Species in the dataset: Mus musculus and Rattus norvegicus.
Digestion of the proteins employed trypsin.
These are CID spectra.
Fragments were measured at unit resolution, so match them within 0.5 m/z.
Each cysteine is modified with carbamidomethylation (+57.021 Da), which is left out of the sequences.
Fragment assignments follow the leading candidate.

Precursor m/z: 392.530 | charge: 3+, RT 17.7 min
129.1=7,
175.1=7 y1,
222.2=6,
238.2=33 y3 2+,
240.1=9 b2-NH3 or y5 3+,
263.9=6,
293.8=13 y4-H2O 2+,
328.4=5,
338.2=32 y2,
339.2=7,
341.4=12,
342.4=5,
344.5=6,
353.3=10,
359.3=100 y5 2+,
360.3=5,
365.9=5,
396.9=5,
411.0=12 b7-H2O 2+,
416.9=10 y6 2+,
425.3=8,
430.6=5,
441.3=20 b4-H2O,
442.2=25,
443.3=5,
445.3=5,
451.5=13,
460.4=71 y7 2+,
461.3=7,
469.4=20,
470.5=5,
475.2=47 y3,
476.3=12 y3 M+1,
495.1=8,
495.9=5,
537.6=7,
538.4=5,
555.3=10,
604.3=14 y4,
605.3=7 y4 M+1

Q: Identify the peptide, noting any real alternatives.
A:
1) QKSDIEHYR (confident, 99%)

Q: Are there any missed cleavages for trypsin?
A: Missed cleavage count: 1; located after K2.